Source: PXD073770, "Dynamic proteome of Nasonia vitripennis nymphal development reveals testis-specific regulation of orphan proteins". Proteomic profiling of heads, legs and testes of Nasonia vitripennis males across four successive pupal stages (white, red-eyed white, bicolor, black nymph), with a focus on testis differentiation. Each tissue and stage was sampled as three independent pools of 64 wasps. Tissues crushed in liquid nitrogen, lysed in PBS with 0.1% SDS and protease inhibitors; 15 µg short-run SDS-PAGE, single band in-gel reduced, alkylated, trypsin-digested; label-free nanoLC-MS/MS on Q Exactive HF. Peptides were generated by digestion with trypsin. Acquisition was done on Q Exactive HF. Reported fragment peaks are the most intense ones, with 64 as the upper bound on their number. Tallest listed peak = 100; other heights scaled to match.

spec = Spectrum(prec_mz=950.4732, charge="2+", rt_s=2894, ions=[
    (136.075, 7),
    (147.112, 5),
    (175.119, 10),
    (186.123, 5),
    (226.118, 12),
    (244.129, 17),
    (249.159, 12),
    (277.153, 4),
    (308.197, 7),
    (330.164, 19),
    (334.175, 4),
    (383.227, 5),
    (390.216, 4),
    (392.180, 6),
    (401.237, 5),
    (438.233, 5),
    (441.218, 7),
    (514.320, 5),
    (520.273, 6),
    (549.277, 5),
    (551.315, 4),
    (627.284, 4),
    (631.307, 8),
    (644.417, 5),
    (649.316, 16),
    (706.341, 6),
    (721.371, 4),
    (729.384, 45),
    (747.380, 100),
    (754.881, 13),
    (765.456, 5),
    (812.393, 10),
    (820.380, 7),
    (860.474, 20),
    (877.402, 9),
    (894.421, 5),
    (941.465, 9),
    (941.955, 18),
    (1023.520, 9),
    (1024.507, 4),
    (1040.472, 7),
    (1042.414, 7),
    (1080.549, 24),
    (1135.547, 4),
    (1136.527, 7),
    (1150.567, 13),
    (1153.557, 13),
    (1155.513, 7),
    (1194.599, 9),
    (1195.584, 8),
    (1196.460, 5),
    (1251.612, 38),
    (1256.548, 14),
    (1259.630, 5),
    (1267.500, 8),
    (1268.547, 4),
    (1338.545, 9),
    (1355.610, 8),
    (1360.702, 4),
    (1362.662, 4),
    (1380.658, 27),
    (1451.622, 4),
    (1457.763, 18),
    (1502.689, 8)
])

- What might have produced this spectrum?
  - LYDKEGNGYIPTTC(cam)LR, probability 0.90

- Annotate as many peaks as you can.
  y1	175.12
y4	549.28
y6	747.38
y7	860.47
y8	1023.52
y9	1080.55
y10	1194.60
y11	1251.61
y12	1380.66
y13(2+)	754.88
y14(2+)	812.39
b2	277.15
b3	392.18
b4	520.27
b5	649.32
b6	706.34
b7	820.38
b8	877.40
b9	1040.47
b10	1153.56
y12-H2O	1362.66
b5-H2O	631.31
b10-H2O	1135.55
b10-NH3	1136.53
a2	249.16
p-H2O(2+)	941.47
p-NH3(2+)	941.96
internal DK	244.13
internal GYI	334.18
Imm-Y	136.08
Likely also present: GKVLFVTINADDADHER, 2+, precursor 950.48. Ions: b2 186.12, y3 441.22, y5 627.28, b6 644.42, y9 1042.41, y11 1256.55, y12 1355.61, y13 1502.69